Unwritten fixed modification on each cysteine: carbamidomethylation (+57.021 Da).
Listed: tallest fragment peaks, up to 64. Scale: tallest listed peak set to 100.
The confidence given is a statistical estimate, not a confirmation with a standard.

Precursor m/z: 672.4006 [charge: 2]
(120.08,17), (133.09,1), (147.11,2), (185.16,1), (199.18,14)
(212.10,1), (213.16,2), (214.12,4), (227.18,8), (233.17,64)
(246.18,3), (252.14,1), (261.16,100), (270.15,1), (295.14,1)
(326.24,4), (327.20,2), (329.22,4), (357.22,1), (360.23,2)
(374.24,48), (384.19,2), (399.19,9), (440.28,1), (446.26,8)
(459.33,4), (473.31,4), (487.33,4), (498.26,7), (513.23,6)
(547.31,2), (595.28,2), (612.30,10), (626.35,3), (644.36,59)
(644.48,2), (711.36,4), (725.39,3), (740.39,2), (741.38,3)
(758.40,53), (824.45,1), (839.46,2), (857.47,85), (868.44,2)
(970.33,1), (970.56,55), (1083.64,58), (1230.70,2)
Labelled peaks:
* 120.08 = imm(F)
* 147.11 = y1
* 185.16 = internal-IV-CO
* 199.18 = internal-LI-CO
* 212.10 = internal-NP
* 213.16 = internal-IV
* 214.12 = internal-VN
* 227.18 = internal-LI
* 233.17 = a2
* 246.18 = y2
* 261.16 = b2
* 326.24 = internal-LIV
* 327.20 = internal-IVN
* 357.22 = y3-H2O
* 374.24 = b3
* 384.19 = internal-NPTA
* 399.19 = internal-PTAE
* 446.26 = y4
* 459.33 = a4
* 473.31 = internal-FLIV
* 487.33 = b4
* 498.26 = internal-PTAEV
* 547.31 = y5
* 626.35 = y6-H2O
* 644.36 = y6
* 740.39 = y7-H2O
* 741.38 = y7-NH3
* 758.40 = y7
* 839.46 = y8-H2O
* 857.47 = y8
* 970.56 = y9
* 1083.64 = y10
First choice: LFLIVNPTAEVK
Confidence: 99%
Could also be: nothing close
PTMs: none
Monoisotopic mass: 1342.7860 Da
Mass error: +0.5 ppm
Protein match: Vacuolar protein sorting-associated protein 13 (LOC113507727, A0A7E5X254)
Species: Trichoplusia ni
Observed mass: 1342.787 Da
Order not shown by the fragments: L1-F2, A9-E10

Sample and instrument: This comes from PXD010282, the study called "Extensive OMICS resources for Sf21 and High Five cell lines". The study covers Spodoptera frugiperda and Trichoplusia ni. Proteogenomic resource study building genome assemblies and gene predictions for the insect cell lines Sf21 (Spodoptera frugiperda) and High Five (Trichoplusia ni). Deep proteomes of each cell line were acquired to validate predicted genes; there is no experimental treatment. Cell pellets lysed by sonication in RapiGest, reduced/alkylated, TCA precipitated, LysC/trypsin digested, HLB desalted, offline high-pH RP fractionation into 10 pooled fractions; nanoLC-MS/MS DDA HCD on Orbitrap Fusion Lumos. Sample conditions: strain: High Five; material: cells; extract: tryptic peptides, high pH reversed-phase prefractionated; method: MaxQuant Andromeda peak list, HCD FTMS. Cleaved with trypsin. The software merged each recognised isotope cluster into one peak at charge 1.